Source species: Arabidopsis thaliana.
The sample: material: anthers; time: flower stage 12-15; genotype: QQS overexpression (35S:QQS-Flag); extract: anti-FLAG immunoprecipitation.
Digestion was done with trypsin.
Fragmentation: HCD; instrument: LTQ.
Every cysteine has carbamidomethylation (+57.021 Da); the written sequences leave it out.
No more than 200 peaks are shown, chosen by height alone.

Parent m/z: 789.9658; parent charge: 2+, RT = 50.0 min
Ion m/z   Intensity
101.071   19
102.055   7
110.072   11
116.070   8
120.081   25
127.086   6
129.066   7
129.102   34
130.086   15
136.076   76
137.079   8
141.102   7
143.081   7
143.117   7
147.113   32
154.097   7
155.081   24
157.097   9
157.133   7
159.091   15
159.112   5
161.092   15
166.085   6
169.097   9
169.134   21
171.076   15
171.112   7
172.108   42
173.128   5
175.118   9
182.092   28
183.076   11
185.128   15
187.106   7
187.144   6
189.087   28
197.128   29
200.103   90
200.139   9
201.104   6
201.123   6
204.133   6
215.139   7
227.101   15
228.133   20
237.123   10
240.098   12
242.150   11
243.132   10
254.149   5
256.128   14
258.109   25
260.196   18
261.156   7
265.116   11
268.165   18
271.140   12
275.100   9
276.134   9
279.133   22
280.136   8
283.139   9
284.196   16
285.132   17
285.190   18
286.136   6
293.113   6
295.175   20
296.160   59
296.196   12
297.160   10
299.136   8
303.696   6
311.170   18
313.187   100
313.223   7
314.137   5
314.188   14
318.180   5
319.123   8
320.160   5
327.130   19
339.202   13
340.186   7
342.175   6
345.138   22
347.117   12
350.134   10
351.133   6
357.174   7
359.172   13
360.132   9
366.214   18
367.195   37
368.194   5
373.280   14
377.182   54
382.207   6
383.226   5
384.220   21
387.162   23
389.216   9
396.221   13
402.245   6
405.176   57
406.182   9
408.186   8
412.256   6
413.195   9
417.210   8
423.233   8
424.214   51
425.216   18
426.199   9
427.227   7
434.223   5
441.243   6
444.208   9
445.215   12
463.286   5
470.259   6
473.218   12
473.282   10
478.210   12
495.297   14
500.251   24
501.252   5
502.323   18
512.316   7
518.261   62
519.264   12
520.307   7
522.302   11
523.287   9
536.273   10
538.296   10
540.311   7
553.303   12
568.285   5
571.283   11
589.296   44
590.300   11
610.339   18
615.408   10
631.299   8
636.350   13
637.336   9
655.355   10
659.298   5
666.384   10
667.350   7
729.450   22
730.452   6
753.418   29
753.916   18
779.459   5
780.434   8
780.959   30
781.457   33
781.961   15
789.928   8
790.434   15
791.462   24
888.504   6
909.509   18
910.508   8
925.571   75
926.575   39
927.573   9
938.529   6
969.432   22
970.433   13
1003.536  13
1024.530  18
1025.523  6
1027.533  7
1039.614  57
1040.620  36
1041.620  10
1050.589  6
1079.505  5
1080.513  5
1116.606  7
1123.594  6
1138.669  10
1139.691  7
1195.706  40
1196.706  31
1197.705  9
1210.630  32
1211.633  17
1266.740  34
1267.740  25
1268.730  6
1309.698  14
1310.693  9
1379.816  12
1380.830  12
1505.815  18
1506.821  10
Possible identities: {"QALAGVNPVNIELLK": "almost certain"}
PTMs: none
Molecular formula: C71H123N19O21
Monoisotopic mass: 1577.9141 Da
Matched intensity: 47%
Bond coverage: 12 of 14
Measured neutral mass: 1577.917 Da
Residues the ladder does not order: Q1-A2, P8-V9
Ion assignments: a1 (101.071), Imm-E (102.055), internal-AG (129.066), y1-H2O (129.102), y1-NH3 (130.086), y1 (147.113), internal-GV (157.097), internal-AL-CO (157.133), internal-PV-CO (169.134), a2 (172.108), b2-H2O (182.092), b2-NH3 (183.076), internal-AL (185.128), internal-PV (197.128), b2 (200.103), internal-NI-CO (200.139), b2 13C (201.104), internal-IE-CO (215.139), internal-NI (228.133), internal-LAG (242.150), internal-IE (243.132), y2 (260.196), internal-GVN (271.140), a3 (285.190), b3-H2O (295.175), b3-NH3 (296.160), internal-VNP (311.170), b3 (313.187), b3 13C (314.188), internal-AGVN (342.175), internal-NIE (357.174), b4-H2O (366.214), b4-NH3 (367.195), internal-GVNP (368.194), y3 (373.280), b4 (384.220), b5-H2O (423.233), b5-NH3 (424.214), internal-NPVN (425.216), b5 (441.243), y8^2+ (463.286), internal-NIEL (470.259), y4 (502.323), a6 (512.316), y9^2+ (520.307), b6-H2O (522.302), b6-NH3 (523.287), b6 (540.311), y5 (615.408), b7-H2O (636.350), internal-PVNIEL (666.384), y6 (729.450), y6 13C (730.452), precursor-H2O^2+ (780.959), precursor-NH3^2+ (781.457), precursor-NH3^2+ 13C (781.961), y8 (925.571), y8 13C (926.575), y8 13C2 (927.573), y9 (1039.614), y9 13C (1040.620), y9 13C2 (1041.620), y11 (1195.706), y11 13C (1196.706), y11 13C2 (1197.705), y12 (1266.740), y12 13C (1267.740), y13 (1379.816), y13 13C (1380.830)